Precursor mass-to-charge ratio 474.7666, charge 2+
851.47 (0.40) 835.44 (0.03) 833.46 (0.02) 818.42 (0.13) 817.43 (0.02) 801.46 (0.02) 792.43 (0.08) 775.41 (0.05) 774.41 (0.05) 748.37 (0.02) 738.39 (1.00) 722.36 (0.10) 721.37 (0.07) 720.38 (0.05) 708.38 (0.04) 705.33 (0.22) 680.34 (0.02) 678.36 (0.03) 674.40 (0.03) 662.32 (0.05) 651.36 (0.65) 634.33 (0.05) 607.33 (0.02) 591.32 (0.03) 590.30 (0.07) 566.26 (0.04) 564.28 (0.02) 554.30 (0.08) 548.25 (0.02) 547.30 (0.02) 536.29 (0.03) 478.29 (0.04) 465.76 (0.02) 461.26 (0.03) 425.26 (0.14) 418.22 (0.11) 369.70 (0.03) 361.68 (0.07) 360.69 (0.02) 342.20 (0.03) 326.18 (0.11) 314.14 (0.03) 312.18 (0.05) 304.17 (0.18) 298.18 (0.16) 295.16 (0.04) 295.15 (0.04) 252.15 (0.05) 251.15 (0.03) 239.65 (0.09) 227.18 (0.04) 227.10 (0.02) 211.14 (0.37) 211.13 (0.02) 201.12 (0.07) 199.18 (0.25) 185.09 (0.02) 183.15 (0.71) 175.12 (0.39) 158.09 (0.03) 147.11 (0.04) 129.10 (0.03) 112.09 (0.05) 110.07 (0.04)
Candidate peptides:
#1 PLSPEIHR, 0.99
Elemental formula: C42H69N13O12
Precursor error: -0.2 ppm
Matched intensity: 70%
Cleavages seen: 7 of 7
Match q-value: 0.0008
Protein: PKD domain containing protein (Fjoh_0604, A5FMD4)
Protein positions: 724-731
Species: Flavobacterium johnsoniae
Measured neutral mass: 947.519 Da
Order taken from the database: none
Fragment matches: y6 (738.39); a2 (183.15); y5 (651.36); y7 (851.47); y1 (175.12); b2 (211.14); b3 (298.18); y3 (425.26); y5^2 (326.18); y4 (554.30); internal LS (201.12); y6-NH3 (721.37); y2 (312.18); R-NH3 immonium (112.09); b7 (774.41); y5-NH3 (634.33); y6-H2O (720.38); y2-NH3 (295.15); H immonium (110.07); internal SPE (314.14); y6^2 (369.70); y1-NH3 (158.09); internal IH (251.15); y4-H2O (536.29); y7-H2O (833.46); y6-H2O^2 (360.69); internal PE (227.10); internal SP (185.09); parent-H2O^2 (465.76)

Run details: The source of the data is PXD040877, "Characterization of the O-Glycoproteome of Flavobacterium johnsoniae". The sample under study is from Flavobacterium johnsoniae UW101. Recorded for this sample: strain: UW101; extract: SDS-PAGE gel bands, trypsin digest. Proteolysis was carried out with trypsin. The spectra were recorded on Orbitrap Fusion Lumos.